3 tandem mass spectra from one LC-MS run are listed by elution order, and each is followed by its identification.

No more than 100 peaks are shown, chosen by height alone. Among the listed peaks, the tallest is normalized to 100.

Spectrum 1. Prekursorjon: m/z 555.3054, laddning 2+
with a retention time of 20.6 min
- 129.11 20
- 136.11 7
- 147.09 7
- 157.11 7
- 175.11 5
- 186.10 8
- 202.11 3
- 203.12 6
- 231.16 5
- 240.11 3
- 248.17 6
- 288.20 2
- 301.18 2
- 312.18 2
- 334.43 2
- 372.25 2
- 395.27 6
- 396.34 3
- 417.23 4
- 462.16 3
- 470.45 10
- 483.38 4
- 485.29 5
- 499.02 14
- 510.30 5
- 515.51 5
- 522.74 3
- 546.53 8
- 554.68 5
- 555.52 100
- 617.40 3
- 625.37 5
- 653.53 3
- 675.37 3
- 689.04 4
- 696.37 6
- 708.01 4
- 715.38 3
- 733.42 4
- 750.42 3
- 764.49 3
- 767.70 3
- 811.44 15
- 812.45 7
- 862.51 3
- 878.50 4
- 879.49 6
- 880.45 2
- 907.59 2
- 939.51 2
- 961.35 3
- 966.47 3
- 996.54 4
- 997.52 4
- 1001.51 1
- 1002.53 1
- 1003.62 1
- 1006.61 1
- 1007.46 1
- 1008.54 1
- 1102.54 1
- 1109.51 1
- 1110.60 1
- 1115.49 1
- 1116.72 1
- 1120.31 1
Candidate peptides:
* LGKDAMVFTK (prob. 99%)
Error: +1.1 ppm
Cleavages seen: 8 of 9
Source protein: MORC family CW-type zinc finger protein 3 (Morc3, F7BJB9)
Order not shown by the fragments: M6-V7
Peak identities: 129.11 is y1-18, 147.09 is y1, 231.16 is y2-17, 248.17 is y2, 395.27 is y3, 470.45 is y8^2+, 485.29 is b5, 499.02 is y9^2+, 546.53 is p-18^2+, 625.37 is y5, 696.37 is y6, 715.38 is b7, 811.44 is y7, 812.45 is y7 13C, 862.51 is b8, 939.51 is y8, 996.54 is y9

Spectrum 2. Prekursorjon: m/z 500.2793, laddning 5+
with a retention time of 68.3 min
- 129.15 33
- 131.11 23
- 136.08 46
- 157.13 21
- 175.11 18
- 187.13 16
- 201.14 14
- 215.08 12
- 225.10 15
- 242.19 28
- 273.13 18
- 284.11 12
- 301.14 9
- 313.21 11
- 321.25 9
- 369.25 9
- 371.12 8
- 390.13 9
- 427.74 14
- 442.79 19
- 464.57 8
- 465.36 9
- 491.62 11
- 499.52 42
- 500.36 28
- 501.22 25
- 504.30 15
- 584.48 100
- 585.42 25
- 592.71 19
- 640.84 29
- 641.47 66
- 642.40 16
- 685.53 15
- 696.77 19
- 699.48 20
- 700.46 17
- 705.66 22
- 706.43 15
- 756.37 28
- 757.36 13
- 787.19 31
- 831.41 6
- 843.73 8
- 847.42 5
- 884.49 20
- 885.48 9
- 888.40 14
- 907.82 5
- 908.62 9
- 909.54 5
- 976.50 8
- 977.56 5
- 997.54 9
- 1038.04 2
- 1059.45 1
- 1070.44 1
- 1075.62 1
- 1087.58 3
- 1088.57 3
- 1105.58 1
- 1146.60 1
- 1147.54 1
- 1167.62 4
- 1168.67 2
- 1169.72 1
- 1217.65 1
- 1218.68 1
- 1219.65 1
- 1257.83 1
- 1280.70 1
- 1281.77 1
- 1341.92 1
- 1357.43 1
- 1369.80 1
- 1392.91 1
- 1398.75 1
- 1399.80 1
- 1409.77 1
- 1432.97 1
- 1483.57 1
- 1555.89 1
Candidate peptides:
* LQAIEKELYELGLLKDHSLER (prob. 99%)
Error: +0.5 ppm
Cleavages seen: 14 of 20
Source protein: Glutaminyl-peptide cyclotransferase (Qpct, Q9CYK2)
Order not shown by the fragments: L1-Q2, I4-K6, G12-L13, S18-E20
Peak identities: 136.08 is immonium Y, 157.13 is y1-18 or b3^2+, 175.11 is y1, 225.10 is b2-17, 242.19 is b2, 313.21 is b3, 321.25 is y5^2+, 390.13 is y10^3+, 427.74 is y11^3+, 442.79 is y7^2+, 504.30 is y4, 584.48 is y10^2+, 640.84 is y11^2+, 685.53 is b12-18^2+ or y17-18^3+, 705.66 is y12^2+, 756.37 is y6, 757.36 is y6 13C, 787.19 is y13^2+, 843.73 is y14^2+, 884.49 is y7, 885.48 is y7 13C, 907.82 is y15^2+, 997.54 is y8, 1167.62 is y10, 1168.67 is y10 13C, 1217.65 is b10, 1218.68 is b10 13C, 1409.77 is y12

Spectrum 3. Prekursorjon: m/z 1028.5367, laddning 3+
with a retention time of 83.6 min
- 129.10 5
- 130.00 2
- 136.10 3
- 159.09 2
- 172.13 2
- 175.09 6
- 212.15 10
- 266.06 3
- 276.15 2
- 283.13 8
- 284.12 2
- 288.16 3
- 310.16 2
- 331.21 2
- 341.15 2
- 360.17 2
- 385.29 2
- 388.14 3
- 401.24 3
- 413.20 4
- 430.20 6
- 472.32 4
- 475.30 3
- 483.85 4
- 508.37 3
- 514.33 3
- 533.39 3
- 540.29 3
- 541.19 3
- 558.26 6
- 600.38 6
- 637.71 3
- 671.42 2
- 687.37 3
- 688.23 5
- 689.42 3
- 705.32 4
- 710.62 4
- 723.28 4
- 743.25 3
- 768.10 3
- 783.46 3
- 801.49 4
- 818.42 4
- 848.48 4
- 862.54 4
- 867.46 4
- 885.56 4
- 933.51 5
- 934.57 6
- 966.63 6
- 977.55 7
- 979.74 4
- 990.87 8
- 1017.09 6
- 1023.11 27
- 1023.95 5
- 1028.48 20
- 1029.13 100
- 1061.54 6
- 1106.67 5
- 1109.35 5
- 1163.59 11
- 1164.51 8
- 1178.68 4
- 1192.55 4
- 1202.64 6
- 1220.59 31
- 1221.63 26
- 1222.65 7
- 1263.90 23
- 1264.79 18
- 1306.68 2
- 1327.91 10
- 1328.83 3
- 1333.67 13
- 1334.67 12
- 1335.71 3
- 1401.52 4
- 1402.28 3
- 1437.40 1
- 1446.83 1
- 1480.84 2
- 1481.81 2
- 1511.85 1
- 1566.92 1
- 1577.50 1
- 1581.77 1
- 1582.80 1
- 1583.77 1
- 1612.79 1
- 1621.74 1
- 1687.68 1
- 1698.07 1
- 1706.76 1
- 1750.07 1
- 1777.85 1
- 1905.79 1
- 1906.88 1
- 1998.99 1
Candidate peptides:
* NPAFKPVLVVIQAGDDNLMKDMNQNLAK (prob. 99%)
Error: -2.0 ppm
Cleavages seen: 19 of 27
Source protein: Monofunctional C1-tetrahydrofolate synthase, mitochondrial (Mthfd1l, Q3V3R1)
Order not shown by the fragments: P6-L8, G14-D15, N17-L18, N23-N25, L26-K28
Peak identities: 129.10 is y1-18, 212.15 is b2, 266.06 is b3-17, 283.13 is b3, 331.21 is y3, 413.20 is b4-17, 430.20 is b4, 483.85 is b9^2+, 533.39 is b10^2+, 540.29 is b5-18, 558.26 is b5, 687.37 is y6, 710.62 is y12^2+, 768.10 is y13^2+, 818.42 is y7, 867.46 is b8, 885.56 is y24^3+, 933.51 is y8, 934.57 is y25^3+, 966.63 is b9, 990.87 is y27^3+, 1061.54 is y9, 1109.35 is y20^2+, 1178.68 is b11, 1192.55 is y10, 1263.90 is y23^2+, 1306.68 is b12, 1327.91 is y24^2+, 1401.52 is y25^2+, 1706.76 is y15, 1777.85 is y16, 1905.79 is y17, 1906.88 is y17 13C

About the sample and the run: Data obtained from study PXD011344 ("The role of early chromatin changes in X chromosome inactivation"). Species of origin: Mus musculus. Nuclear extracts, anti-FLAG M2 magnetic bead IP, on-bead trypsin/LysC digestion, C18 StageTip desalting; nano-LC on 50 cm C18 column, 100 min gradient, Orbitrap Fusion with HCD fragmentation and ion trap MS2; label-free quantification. Sample details: strain: TX1072 female embryonic stem cell line or derived clone; material: embryonic stem cell nuclear extract; extract: anti-FLAG immunoprecipitation, on-bead digest. The proteins were cleaved with trypsin. Peptides were fragmented with HCD and the spectra were recorded on Orbitrap Fusion. Low-resolution MS/MS; allow 0.5 m/z on fragment masses.